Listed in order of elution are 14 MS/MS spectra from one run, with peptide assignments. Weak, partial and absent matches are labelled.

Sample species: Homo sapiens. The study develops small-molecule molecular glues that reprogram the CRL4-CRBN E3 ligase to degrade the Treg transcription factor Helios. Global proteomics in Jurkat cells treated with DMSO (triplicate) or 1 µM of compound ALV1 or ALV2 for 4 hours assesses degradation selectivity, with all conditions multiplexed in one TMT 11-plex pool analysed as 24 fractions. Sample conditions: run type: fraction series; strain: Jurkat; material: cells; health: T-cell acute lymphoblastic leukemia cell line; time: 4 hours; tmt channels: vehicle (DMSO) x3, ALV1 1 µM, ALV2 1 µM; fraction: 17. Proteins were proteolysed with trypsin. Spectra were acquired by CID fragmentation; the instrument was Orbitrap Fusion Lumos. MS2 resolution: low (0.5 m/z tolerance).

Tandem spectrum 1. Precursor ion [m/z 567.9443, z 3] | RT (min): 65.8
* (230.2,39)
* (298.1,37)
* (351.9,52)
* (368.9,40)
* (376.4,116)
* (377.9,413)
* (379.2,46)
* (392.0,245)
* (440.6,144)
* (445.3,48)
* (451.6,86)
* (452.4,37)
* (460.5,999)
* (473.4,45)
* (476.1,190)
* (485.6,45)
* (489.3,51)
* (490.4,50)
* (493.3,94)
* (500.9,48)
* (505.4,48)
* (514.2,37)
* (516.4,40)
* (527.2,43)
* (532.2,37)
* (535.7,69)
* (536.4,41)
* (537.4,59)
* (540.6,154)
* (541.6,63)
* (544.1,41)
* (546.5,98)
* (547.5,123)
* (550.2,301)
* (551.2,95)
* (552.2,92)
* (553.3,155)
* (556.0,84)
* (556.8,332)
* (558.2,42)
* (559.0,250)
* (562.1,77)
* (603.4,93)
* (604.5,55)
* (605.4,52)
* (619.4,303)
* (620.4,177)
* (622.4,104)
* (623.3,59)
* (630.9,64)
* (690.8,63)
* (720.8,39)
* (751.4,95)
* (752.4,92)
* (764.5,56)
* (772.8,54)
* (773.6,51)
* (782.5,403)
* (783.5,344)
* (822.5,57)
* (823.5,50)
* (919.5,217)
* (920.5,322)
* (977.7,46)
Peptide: [+229.1629]-LM[+15.9949]EYPAEENGFR isolated at M+1
Probability correct: 99%
Bonds covered: 7 of 11
Measured neutral mass: 1700.811 Da (M+1 peak)
Assignments: {"y8^2": 460.5, "b4": 782.5, "b3": 619.4, "b4^2": 392.0, "y8": 919.5, "b6^2": 476.1, "b7^2": 540.6, "y6^2": 376.4, "y5": 622.4, "y6": 751.4, "y4": 493.3, "y7": 822.5, "y3": 379.2}

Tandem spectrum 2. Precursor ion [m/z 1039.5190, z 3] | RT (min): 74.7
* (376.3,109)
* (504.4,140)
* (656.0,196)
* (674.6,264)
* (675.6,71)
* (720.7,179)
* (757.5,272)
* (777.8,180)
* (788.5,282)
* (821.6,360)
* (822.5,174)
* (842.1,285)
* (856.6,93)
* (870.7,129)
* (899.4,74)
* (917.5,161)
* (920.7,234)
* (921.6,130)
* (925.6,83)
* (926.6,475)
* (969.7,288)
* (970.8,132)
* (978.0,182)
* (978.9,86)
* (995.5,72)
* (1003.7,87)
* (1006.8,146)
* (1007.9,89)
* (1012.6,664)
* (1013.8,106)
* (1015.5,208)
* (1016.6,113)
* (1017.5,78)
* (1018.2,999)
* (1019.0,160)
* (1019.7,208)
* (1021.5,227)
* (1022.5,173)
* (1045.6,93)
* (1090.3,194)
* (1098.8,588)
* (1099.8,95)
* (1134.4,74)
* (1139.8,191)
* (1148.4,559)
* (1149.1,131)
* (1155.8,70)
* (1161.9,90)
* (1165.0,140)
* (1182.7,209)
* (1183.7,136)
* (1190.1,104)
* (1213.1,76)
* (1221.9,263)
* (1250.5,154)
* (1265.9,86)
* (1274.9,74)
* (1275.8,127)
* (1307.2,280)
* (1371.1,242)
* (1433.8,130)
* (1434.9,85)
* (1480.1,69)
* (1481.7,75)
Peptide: [+229.1629]-LNESDEQHQEN[+0.9840]EGTNQLVM[+15.9949]GIQK[+229.1629]
Probability correct: 55%
Alternatives: [+229.1629]-LNESDEQHQ[+0.9840]ENEGTNQLVM[+15.9949]GIQK[+229.1629] - 20%; [+229.1629]-LNESDEQHQENEGTNQLVM[+15.9949]GIQK[+229.1629] isolated at M+1 - 10%
Deamidation and a 13C precursor both add about 1 Da.
Measured neutral mass: 3115.535 Da
Assignments (first sequence): {"b17^2": 1098.8, "b18^2": 1148.4, "y5": 821.6, "b15-18^2": 969.7, "b5": 788.5, "b21^2": 1307.2, "y4": 674.6, "b22^2": 1371.1, "y6": 920.7, "b8": 1182.7, "b9^2": 656.0, "b17-18^2": 1090.3, "b18-18^2": 1139.8, "b10^2": 720.7, "y5+i": 822.5, "b6": 917.5, "b20^2": 1250.5, "y2": 504.4, "y18^2": 1165.0, "b8+i": 1183.7, "y11": 1433.8, "y9": 1275.8, "y1": 376.3, "b7": 1045.6, "y8": 1161.9, "y11+i": 1434.9, "y22^3": 925.6, "b19-18^2": 1213.1, "b6-18": 899.4, "y4+i": 675.6}

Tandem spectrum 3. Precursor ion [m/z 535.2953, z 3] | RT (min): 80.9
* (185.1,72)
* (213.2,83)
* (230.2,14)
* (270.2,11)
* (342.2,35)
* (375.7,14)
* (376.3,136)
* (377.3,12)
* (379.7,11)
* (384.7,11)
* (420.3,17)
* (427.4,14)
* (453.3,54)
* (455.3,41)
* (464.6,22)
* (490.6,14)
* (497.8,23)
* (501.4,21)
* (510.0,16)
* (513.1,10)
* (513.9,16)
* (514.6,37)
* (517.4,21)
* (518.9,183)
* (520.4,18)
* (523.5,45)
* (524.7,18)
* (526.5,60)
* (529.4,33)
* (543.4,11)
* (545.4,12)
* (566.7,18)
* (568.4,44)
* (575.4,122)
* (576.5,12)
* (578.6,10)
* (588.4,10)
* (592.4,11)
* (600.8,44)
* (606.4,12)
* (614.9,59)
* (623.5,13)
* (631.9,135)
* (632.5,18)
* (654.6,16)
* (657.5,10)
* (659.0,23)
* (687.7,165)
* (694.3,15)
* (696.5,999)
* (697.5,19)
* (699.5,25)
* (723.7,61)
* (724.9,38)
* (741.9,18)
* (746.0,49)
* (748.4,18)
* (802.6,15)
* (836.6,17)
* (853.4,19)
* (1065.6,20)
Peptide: LVELLMHNDYK[+229.1629]
Probability correct: 99%
Bonds covered: 8 of 10
Measured neutral mass: 1602.864 Da
Assignments: {"y9^2": 696.5, "y6^2": 518.9, "y9-18^2 or y9-17^2": 687.7, "y1": 376.3, "y8^2": 631.9, "y7^2": 575.4, "b2": 213.2, "a2": 185.1, "b10^2": 614.9, "y5^2": 453.3, "y10^2": 746.0, "b5": 568.4, "b4": 455.3, "b3": 342.2, "p-18^3": 529.4, "b6": 699.5, "y10^3": 497.8, "b9": 1065.6, "y1+i": 377.3}

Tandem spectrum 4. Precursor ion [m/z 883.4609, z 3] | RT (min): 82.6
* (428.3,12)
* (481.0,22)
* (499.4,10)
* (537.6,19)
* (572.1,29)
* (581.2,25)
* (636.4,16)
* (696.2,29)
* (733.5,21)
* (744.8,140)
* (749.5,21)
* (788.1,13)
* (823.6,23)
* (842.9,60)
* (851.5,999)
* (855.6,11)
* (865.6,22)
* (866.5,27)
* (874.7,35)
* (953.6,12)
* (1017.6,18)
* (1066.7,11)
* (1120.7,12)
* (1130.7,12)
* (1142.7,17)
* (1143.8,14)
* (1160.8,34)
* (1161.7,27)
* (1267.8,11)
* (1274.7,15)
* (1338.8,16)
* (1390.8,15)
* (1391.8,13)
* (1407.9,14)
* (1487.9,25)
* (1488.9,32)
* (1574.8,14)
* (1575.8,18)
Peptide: [+229.1629]-ELLTHHLSPPPASSSSEC[+57.0215]SLIR isolated at M+1
Probability correct: 55%
Measured neutral mass: 2647.361 Da (M+1 peak)
Assignments: {"y14^2": 744.8, "b8": 1160.8, "y13^2": 696.2, "b8+i": 1161.7, "y14": 1487.9, "b8^2": 581.2, "b5": 823.6, "b6^2": 481.0, "y13": 1390.8, "y15": 1574.8, "y13+i": 1391.8}

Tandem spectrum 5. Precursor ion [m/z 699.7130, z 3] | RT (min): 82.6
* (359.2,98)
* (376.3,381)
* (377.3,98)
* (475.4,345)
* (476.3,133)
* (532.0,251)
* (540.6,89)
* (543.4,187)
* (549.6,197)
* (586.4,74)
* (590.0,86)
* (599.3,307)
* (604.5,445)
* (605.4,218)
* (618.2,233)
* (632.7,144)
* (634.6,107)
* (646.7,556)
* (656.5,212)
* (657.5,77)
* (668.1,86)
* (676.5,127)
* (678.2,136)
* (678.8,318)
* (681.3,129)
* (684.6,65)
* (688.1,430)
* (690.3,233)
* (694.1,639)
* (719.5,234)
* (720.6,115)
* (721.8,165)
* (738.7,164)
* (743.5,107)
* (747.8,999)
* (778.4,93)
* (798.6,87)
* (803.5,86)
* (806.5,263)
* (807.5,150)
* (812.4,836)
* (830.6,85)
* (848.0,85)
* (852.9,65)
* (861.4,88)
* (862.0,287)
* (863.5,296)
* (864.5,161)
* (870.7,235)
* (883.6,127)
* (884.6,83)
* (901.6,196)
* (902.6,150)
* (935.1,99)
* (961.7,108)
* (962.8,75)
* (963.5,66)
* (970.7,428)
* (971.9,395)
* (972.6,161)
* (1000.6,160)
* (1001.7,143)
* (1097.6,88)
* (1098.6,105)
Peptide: [+229.1629]-EALLSSAVD[-18.0106]HGSDEVK[+229.1629]
Probability correct: 80%
Measured neutral mass: 2096.117 Da
Assignments: {"b13^2": 747.8, "p-18^3": 694.1, "b11^2": 646.7, "y3": 604.5, "y1": 376.3, "y2": 475.4, "y9^2": 599.3, "y6": 863.5, "y5": 806.5, "y4": 719.5, "b10^2": 618.2, "y3+i": 605.4, "b4": 656.5, "y8^2 or b9^2": 549.6, "b7": 901.6, "b3": 543.4, "y6+i": 864.5, "b8 or y7": 1000.6, "y5+i": 807.5, "y11^2": 678.2, "y2+i": 476.3, "b7-18": 883.6, "y4+i": 720.6, "y10^2": 634.6, "b5": 743.5, "y1+i": 377.3, "y8 or b9": 1097.6, "b6": 830.6, "b7-18+i": 884.6, "b4+i": 657.5, "y3-18": 586.4}

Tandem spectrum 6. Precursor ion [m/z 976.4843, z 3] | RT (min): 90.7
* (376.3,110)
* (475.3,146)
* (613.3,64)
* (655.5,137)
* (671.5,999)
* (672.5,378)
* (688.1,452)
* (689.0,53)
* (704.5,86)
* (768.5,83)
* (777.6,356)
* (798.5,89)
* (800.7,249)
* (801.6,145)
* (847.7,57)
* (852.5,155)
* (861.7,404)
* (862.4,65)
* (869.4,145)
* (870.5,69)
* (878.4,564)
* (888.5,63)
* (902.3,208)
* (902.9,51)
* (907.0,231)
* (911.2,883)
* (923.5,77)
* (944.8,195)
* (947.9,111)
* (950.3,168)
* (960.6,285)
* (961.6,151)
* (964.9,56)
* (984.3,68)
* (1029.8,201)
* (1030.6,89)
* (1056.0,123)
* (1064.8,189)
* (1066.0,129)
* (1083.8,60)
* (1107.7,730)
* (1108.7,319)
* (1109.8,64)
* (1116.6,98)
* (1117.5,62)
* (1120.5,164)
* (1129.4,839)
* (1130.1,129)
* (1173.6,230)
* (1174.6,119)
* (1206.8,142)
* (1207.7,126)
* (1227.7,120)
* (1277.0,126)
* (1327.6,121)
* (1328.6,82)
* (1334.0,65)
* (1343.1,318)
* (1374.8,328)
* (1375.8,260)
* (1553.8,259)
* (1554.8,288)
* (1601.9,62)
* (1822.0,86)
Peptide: SRPNASGGAAC[+57.0215]SGPGPEPAVFC[+57.0215]EPVVK[+229.1629]
Probability correct: 99%
Bonds covered: 17 of 26
Measured neutral mass: 2926.431 Da
Assignments: {"y4": 671.5, "b20^2": 911.2, "b23^2": 1129.4, "y7": 1107.7, "y14^2": 878.4, "y10^2": 688.1, "b19^2": 861.7, "y4+i": 672.5, "b17^2": 777.6, "y10": 1374.8, "y7+i": 1108.7, "y25^2": 1343.1, "b17+i": 1554.8, "y6": 960.6, "y10+i": 1375.8, "b17": 1553.8, "y5": 800.7, "y15^2": 907.0, "b13": 1173.6, "b22^2": 1064.8, "y16^2": 950.3, "b19-18^2 or b10-17": 852.5, "y6+i": 961.6, "y2": 475.3, "y5+i": 801.6, "b10": 869.4, "y8": 1206.8, "b15-18^2": 655.5, "y8+i": 1207.7, "b26^2": 1277.0, "b15": 1327.6, "b13+i": 1174.6, "y26^3": 947.9, "y1": 376.3, "b12": 1116.6, "b9": 798.5, "b17-18^2": 768.5, "b15+i": 1328.6, "b10+i": 870.5, "b6": 613.3, "b12+i": 1117.5}

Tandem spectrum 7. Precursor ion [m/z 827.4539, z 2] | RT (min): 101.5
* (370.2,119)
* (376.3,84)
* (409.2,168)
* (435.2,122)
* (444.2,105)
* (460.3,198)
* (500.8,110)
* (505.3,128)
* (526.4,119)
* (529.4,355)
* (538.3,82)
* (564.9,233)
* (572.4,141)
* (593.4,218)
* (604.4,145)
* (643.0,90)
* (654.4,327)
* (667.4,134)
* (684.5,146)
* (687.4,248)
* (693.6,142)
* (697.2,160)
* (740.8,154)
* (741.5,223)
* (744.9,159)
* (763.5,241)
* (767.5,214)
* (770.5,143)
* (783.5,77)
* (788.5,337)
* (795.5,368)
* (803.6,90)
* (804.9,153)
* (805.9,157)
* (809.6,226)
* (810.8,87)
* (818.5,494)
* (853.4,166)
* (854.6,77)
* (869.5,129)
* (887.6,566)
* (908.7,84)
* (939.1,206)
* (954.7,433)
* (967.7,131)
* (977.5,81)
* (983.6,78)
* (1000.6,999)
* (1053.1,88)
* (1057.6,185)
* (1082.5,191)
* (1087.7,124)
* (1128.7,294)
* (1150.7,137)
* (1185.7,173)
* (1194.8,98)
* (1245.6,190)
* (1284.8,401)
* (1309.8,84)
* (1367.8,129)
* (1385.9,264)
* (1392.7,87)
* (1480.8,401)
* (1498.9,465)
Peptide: [+229.1629]-DDQVTVIGAGVTLH
Probability correct: 99%
Bonds covered: 12 of 13
Measured neutral mass: 1652.893 Da
Assignments: {"b7": 1000.6, "b6": 887.6, "p-18^2": 818.5, "b13": 1498.9, "b13-18": 1480.8, "b11": 1284.8, "b5": 788.5, "y7": 654.4, "b9": 1128.7, "b12": 1385.9, "b4": 687.4, "y8": 767.5, "b2": 460.3, "b8": 1057.6, "b10": 1185.7, "b5-18": 770.5, "y10": 967.7, "b12-18": 1367.8, "b6-18": 869.5, "y5": 526.4, "y3": 370.2, "y12": 1194.8, "y13": 1309.8, "b7-17": 983.6}

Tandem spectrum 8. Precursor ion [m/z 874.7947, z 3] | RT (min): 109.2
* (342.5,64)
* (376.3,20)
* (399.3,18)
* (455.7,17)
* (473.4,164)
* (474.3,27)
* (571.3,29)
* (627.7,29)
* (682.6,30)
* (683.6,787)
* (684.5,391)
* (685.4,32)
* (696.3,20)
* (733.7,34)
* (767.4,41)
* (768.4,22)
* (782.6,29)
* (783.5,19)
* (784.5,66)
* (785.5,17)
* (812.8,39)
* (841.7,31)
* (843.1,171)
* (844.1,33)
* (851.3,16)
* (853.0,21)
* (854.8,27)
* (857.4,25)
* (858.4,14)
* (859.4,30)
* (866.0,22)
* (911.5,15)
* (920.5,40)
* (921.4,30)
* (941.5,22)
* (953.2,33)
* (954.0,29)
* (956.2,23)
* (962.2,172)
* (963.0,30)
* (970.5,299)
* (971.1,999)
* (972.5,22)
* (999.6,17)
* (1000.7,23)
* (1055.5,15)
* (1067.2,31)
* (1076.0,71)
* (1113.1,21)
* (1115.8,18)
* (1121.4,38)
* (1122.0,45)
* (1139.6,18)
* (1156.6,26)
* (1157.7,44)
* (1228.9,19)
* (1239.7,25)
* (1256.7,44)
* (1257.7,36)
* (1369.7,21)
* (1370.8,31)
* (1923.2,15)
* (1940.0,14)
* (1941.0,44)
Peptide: NANVQDAATNSAVLNENNVPLPK[+229.1629]
Probability correct: 99%
Bonds covered: 10 of 22
Measured neutral mass: 2621.362 Da
Assignments: {"y4": 683.6, "y4+i": 684.5, "b19^2": 970.5, "y2": 473.4, "b8": 784.5, "y4^2": 342.5, "b12": 1157.7, "b13": 1256.7, "b8-17": 767.4, "y13^2": 812.8, "b13+i": 1257.7, "y5": 782.6, "y2+i": 474.3, "b13-17": 1239.7, "b8-17+i": 768.4, "b14": 1369.7, "y1": 376.3, "y5+i": 783.5, "b4": 399.3, "b10": 999.6, "b8+i": 785.5, "b19": 1940.0}

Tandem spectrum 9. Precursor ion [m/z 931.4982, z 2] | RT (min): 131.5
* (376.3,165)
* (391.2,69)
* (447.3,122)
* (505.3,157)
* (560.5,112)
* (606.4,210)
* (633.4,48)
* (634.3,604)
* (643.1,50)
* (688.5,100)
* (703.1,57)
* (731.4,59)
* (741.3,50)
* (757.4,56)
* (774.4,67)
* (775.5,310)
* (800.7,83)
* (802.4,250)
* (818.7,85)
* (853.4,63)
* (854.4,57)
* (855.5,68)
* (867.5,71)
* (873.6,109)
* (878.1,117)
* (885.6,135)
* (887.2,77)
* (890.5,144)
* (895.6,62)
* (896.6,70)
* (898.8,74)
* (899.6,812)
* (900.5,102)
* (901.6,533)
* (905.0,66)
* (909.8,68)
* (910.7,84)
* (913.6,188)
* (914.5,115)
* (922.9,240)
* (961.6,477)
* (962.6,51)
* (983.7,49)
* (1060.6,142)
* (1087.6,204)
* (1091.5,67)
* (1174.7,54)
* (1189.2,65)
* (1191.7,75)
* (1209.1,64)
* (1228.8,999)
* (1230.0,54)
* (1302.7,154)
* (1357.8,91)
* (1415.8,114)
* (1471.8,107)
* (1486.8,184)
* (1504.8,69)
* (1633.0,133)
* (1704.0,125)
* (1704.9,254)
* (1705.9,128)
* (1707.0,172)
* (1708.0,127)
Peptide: [+229.1629]-C[+57.0215]N[+0.9840]EPAVWSQLAK[+229.1629]
Probability correct: 99%
Bonds covered: 10 of 11
Measured neutral mass: 1860.982 Da
Assignments: {"y9": 1228.8, "b3": 634.3, "b6": 901.6, "y6": 961.6, "y5": 775.5, "b5": 802.4, "p-18^2": 922.9, "a3": 606.4, "b7": 1087.6, "b11": 1486.8, "y1": 376.3, "b2": 505.3, "b9": 1302.7, "y7": 1060.6, "y2": 447.3, "b10": 1415.8, "y3": 560.5, "y4": 688.5, "y10": 1357.8, "a5": 774.4, "b4": 731.4, "y9+i": 1230.0, "b8": 1174.7, "y6+i": 962.6}

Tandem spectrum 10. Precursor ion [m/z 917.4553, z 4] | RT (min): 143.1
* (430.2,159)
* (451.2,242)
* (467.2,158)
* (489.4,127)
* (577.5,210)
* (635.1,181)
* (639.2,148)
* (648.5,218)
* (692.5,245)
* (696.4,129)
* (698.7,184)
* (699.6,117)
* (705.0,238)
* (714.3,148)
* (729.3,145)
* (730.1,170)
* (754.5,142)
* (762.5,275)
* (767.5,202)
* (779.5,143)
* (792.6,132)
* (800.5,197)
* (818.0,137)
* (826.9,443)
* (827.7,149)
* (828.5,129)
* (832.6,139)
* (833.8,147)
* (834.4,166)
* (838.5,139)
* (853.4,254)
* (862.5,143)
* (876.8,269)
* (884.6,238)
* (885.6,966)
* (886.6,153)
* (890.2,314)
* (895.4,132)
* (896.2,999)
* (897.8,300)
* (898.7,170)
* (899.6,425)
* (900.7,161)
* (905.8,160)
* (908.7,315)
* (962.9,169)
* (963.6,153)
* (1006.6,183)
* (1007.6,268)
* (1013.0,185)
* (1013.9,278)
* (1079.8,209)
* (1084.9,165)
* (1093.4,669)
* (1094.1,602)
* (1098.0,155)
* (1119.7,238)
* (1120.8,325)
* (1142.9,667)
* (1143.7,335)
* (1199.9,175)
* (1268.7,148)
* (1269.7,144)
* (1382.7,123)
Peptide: [+229.1629]-TVFAGSSC[+57.0215]NDIVC[+57.0215]TEQC[+57.0215]VMSGHFDK[+229.1629]K[+229.1629] isolated at M+2
Probability correct: 98%
Bonds covered: 9 of 25
Measured neutral mass: 3665.792 Da (M+2 peak)
Assignments: {"y14^2": 1093.4, "y15^2": 1142.9, "b18-18^2": 1120.8, "b4": 648.5, "b3": 577.5, "y13^2": 1013.0, "b2": 430.2, "b10": 1268.7, "y7^2": 639.2, "y14^3": 729.3, "b10+i": 1269.7, "b6": 792.6}

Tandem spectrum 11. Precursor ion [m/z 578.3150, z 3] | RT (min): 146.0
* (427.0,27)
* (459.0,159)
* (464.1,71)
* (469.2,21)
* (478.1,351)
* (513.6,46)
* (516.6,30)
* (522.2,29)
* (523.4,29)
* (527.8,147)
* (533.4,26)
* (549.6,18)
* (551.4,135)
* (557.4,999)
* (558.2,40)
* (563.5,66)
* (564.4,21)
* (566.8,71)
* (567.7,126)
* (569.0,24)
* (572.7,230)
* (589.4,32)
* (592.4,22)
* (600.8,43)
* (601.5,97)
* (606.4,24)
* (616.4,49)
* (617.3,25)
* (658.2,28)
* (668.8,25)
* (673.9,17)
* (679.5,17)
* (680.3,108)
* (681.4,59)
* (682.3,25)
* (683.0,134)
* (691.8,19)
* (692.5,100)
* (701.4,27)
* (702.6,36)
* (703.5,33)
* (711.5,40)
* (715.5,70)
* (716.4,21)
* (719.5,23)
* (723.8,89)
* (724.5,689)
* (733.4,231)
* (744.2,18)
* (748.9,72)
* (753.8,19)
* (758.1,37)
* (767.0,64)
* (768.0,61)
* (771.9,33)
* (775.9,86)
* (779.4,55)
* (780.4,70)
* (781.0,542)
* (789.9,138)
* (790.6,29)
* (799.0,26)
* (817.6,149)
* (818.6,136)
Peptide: [+229.1629]-VLFLDHVM[+15.9949]YTIH
Probability correct: 99%
Bonds covered: 6 of 11
Measured neutral mass: 1731.923 Da
Assignments: {"b6^2": 478.1, "y7^2": 459.0, "b5": 817.6, "b7^2": 527.8, "b11^2": 789.9, "y5": 680.3, "b10-18^2": 723.8, "y5+i": 681.4, "y6": 779.4, "b3": 589.4, "y4": 533.4}

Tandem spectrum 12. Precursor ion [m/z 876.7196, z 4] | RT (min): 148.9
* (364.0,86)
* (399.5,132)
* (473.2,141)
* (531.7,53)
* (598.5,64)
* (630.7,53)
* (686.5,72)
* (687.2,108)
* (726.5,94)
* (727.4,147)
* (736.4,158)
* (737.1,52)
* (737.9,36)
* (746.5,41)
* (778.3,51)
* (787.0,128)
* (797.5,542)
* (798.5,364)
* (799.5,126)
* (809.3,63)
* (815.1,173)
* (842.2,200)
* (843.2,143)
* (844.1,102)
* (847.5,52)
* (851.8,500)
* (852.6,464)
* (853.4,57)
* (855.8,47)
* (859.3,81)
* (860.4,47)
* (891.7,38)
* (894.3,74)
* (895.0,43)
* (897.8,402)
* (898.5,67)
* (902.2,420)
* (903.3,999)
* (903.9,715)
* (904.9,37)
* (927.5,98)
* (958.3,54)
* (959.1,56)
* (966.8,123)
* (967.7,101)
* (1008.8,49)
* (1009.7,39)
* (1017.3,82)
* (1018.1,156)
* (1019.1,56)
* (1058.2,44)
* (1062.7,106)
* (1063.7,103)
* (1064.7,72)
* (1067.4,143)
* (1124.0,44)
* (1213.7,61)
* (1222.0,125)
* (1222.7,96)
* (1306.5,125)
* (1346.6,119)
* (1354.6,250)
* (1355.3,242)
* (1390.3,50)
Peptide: [+229.1629]-TAPVQAPPAPVIVTETPEPAM[+15.9949]TSGVYRPPGAR isolated at M+1
Probability correct: 80%
Measured neutral mass: 3502.849 Da (M+1 peak)
Assignments: {"b6": 797.5, "y16^2": 851.8, "y17^2": 902.2, "y18^2": 966.8, "b9": 1062.7, "b22^2": 1222.7, "b5": 726.5, "b5^2": 364.0, "y19^2": 1017.3, "y8-17": 898.5, "b4": 598.5, "b22-18^2": 1213.7}

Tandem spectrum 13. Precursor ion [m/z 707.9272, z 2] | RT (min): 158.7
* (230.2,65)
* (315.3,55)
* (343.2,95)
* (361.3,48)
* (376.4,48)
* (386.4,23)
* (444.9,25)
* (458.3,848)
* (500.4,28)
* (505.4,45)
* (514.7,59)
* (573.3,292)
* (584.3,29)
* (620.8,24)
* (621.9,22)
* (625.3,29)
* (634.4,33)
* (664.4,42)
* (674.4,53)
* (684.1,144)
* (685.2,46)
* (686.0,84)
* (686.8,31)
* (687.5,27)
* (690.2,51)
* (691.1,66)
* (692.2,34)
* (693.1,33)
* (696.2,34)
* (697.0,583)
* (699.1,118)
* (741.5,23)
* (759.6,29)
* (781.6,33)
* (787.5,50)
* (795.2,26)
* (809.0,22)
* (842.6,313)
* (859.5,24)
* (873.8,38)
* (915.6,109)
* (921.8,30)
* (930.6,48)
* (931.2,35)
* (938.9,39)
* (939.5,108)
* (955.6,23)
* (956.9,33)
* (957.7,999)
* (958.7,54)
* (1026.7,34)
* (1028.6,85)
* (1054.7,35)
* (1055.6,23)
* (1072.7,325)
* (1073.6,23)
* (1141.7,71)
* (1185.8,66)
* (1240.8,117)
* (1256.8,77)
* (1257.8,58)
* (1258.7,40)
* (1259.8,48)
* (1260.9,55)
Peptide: [+229.1629]-LN[+0.9840]DTIQLLVR
Probability correct: 99%
Bonds covered: 9 of 9
Measured neutral mass: 1413.840 Da
Assignments: {"y8": 957.7, "b2": 458.3, "y9": 1072.7, "y7": 842.6, "b3": 573.3, "p-18^2": 699.1, "b9": 1240.8, "b6": 915.6, "y8-18": 939.5, "b1": 343.2, "b7": 1028.6, "b8": 1141.7, "a1": 315.3, "y8+i": 958.7, "b4": 674.4, "b5": 787.5, "y9-18": 1054.7, "y4": 500.4, "y6": 741.5, "y9+i": 1073.6}

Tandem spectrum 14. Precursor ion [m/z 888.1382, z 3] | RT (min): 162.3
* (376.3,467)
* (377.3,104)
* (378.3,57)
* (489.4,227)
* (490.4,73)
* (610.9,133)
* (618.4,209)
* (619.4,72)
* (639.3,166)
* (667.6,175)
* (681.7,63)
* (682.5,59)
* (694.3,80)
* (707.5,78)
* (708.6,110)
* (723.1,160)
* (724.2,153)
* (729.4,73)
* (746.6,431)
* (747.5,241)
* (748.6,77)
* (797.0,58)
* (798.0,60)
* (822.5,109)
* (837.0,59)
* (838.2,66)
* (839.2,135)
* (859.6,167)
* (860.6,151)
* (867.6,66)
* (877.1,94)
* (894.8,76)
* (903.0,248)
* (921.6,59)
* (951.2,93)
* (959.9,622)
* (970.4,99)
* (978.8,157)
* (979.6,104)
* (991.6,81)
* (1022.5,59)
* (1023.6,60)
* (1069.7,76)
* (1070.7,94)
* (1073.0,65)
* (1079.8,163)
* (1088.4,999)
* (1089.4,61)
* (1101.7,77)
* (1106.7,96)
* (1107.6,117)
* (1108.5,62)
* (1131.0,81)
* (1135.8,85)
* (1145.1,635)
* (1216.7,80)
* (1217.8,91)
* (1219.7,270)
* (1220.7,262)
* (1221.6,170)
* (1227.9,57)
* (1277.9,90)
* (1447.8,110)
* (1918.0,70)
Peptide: [+229.1629]-APQ[+0.9840]ETYADIGGLDNQIQEIK[+229.1629]
Probability correct: 85%
Bonds covered: 11 of 19
Measured neutral mass: 2661.393 Da
Assignments: {"y1": 376.3, "y4": 746.6, "b9": 1219.7, "b9+i": 1220.7, "y4+i": 747.5, "y2": 489.4, "y3": 618.4, "b11^2": 667.6, "y5": 859.6, "b4-17 or b10^2": 639.3, "y1+i": 377.3, "b7": 991.6, "y8": 1216.7, "y10^2": 694.3, "y7": 1101.7, "y2+i": 490.4, "y3+i": 619.4}